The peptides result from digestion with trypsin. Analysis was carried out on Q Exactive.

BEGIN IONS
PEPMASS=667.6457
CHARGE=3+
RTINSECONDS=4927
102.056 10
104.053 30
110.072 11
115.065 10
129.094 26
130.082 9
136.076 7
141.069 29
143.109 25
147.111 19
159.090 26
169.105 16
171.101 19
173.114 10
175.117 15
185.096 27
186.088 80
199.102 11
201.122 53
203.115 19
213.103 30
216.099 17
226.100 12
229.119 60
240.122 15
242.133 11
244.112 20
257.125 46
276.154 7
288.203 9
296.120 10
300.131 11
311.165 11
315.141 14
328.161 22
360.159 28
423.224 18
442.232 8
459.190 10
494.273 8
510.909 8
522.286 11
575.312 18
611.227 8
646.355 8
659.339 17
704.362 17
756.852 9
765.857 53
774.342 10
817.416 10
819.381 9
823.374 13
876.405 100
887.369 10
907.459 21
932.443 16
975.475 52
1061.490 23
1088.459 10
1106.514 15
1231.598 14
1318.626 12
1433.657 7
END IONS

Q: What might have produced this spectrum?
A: {"GGAAVDPDSGLEDSAHVFEK": "firm"}

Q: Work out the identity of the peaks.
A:
| m/z | ion |
|---|---|
| 147.111 | y1 |
| 276.154 | y2 |
| 423.224 | y3 |
| 522.286 | y4 |
| 659.339 | y5 |
| 817.416 | y7 |
| 932.443 | y8 |
| 1061.490 | y9 |
| 1231.598 | y11 |
| 1318.626 | y12 |
| 1433.657 | y13 |
| 765.857 | y14(2+) |
| 823.374 | y15(2+) |
| 186.088 | b3 |
| 257.125 | b4 |
| 756.852 | y14-18(2+) |
| 102.056 | imm E |
| 110.072 | imm H |
Apparently also in the isolation window: DLMVGDEASELR/2 at m/z 667.82, with y1 175.117, b2 229.119, y2 288.203, b3 360.159, y5 575.312, y6 704.362, y7 819.381, y8 876.405, y9 975.475, y10 1106.514